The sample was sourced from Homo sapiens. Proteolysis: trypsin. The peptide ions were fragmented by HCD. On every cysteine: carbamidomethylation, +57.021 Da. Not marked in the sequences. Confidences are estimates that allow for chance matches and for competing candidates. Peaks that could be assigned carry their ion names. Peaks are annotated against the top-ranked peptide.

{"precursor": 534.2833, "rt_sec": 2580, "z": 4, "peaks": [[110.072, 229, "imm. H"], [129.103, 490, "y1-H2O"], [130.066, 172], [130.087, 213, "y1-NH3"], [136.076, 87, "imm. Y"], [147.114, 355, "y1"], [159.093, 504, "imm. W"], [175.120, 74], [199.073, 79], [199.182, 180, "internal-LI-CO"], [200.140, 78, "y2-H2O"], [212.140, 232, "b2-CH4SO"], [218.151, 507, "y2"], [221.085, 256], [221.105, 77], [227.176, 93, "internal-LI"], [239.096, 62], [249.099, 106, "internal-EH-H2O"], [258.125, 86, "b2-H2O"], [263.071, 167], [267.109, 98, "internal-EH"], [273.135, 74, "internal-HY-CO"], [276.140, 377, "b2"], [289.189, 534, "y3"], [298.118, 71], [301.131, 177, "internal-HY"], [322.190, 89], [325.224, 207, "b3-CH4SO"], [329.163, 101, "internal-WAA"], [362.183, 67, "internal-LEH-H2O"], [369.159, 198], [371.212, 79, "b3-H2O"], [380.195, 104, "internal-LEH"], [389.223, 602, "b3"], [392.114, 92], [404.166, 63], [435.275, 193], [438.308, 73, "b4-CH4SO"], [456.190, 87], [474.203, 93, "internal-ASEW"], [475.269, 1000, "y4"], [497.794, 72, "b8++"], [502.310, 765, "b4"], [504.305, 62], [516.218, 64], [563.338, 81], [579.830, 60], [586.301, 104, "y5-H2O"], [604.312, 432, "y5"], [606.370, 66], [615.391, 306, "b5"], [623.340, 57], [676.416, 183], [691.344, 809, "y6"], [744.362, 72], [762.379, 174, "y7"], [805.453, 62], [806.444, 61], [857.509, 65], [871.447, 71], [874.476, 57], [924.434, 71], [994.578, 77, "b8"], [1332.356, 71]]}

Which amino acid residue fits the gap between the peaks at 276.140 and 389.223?
They sit 113.083 apart, and that matches leucine or isoleucine (L/I) (residue mass 113.084).

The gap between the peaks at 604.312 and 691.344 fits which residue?
Observed 87.032, residue mass 87.032, matched to serine (S).

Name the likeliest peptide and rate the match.
M(ox)KLIILEHYSQASEWAAK (confidence 0.99)